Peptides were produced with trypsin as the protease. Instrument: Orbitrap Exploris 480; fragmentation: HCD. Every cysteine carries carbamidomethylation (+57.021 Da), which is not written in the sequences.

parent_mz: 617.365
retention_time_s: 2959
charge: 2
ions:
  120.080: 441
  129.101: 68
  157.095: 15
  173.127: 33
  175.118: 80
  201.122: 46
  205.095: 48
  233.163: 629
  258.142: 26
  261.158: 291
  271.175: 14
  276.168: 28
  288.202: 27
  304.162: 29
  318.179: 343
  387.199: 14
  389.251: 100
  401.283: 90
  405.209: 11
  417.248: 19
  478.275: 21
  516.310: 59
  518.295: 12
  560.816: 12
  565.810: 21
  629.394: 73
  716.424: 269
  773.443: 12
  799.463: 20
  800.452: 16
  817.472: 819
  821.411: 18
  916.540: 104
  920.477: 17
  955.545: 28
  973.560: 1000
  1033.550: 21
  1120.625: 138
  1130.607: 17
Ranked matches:
* LFGVTSLDIIR - 99%
Chemical formula: C57H96N14O16; Share of listed intensity explained: 97%; Cleavages seen: 10 of 10; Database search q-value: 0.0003; Stretches of unproven order: none
Peak labels: immonium F 120.080; GV-CO internal 129.101; GV internal 157.095; VT-CO internal 173.127; y1 175.118; VT internal 201.122; FG internal 205.095; a2 233.163; GVT internal 258.142; b2 261.158; y2-NH3 271.175; y2 288.202; FGV internal 304.162; b3 318.179; a4 389.251; y3 401.283; FGVT internal 405.209; b4 417.248; y9-H2O^2 478.275; y4 516.310; b5 518.295; y10^2 560.816; y5 629.394; y6 716.424; y7-H2O 799.463; y7-NH3 800.452; y7 817.472; y8 916.540; y9-H2O 955.545; y9 973.560; y10 1120.625